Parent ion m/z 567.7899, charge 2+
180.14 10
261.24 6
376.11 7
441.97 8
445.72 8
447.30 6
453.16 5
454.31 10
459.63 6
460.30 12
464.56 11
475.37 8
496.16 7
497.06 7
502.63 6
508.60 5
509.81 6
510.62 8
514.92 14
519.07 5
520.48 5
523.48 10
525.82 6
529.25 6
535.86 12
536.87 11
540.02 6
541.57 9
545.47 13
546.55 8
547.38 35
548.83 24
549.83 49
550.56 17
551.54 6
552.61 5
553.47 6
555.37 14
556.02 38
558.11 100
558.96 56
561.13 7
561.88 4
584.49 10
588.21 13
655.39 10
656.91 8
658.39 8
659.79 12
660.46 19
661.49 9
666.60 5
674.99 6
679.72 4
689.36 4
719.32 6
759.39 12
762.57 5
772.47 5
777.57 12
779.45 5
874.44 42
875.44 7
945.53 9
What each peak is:
874.44: y(8)
547.38: y(5)
660.46: y(6)
588.21: b(5)
460.30: y(4)
759.39: y(7)
661.49: y(6) isotope
475.37: b(4)
376.11: b(3)
875.44: y(8) isotope
447.30: a(4)
529.25: y(5)-H2O
261.24: b(2)
772.47: b(7)
Match: LM(+15.99)DVISPTDK, probability 0.99
PTMs: oxidation on M2; Molecular formula: C48H83N11O18S; Theoretical neutral mass: 1133.5638 Da; Error: +1.3 ppm; Explained intensity: 23%; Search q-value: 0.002; Observed mass: 1133.565 Da; Order not fixed by the main ion series: L1-M2, T8-K10

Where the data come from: enzyme=trypsin. Fragment masses are of low resolution, good to about 0.5 m/z.